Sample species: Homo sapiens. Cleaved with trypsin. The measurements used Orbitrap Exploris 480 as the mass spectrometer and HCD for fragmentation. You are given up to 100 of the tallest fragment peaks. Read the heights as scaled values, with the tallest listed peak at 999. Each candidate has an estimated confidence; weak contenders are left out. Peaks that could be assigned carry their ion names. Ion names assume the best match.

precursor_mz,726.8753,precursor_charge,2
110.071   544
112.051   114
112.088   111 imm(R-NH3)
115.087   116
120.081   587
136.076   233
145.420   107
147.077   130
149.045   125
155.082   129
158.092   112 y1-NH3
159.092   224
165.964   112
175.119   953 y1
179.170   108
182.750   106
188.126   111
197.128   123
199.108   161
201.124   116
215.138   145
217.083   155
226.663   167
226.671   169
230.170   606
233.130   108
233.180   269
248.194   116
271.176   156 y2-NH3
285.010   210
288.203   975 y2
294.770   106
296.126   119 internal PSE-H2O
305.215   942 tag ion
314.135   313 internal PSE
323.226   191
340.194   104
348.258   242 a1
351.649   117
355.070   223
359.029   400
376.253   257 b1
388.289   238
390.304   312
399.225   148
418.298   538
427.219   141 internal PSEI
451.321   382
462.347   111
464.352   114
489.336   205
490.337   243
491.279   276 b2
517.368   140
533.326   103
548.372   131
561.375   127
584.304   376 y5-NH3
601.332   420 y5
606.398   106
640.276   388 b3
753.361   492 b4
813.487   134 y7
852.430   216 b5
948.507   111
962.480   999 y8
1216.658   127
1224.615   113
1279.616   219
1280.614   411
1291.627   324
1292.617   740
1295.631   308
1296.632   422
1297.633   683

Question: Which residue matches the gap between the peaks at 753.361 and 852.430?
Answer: The distance between the peaks is 99.069, which fits the residue mass of valine (V), 99.068.

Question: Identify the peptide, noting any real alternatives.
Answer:
#1 (+304.21)-ADC(+45.99)LVPSEIR, 99%

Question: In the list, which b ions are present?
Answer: b1, b2, b3, b4 and b5.

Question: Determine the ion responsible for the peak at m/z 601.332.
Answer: The annotation at m/z 601.332 is y5, which stands for the last 5 residues (PSEIR), charge 1+.

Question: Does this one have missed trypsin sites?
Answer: It has none.

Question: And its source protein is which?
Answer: Septin-5 (SEPTIN5, Q99719), residues 191 to 200.